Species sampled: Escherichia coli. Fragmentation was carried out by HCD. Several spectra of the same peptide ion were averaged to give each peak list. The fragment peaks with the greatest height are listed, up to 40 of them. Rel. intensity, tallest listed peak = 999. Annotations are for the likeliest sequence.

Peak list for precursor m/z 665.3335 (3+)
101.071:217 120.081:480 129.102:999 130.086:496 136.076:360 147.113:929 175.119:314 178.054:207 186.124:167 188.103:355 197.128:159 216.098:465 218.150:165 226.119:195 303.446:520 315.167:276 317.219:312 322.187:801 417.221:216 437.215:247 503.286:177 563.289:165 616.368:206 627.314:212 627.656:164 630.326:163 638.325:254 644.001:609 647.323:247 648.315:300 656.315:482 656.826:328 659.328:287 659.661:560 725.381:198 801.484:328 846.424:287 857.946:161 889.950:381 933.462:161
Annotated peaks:
| m/z | ion |
|---|---|
| 147.113 | y1 |
| 317.219 | y3 |
| 503.286 | y5 |
| 616.368 | y6 |
| 801.484 | y8 |
| 889.950 | y17++ |
| 627.314 | y18+++ |
| 216.098 | b2 |
| 129.102 | y1-H2O |
| 130.086 | y1-NH3 |
| 857.946 | y17-CH4SO++ |
| 188.103 | a2 |
| 644.001 | parent-CH4SO+++ |
| 659.328 | parent-H2O+++ |
| 659.661 | parent-NH3+++ |
| 101.071 | immonium Q |
| 627.656 | y18+++ isotope |
Interpretation: NTSDKDM[Oxidation]SGLQGKIADAVK
Est. probability: 0.90
Chemical formula: C81H140N24O32S | Source protein: TraT complement resistance protein (traT, P13979) | Protein positions: 60-78 | Stretches of unproven order: S3-Q11, G12-K13, A15-D16, A17-V18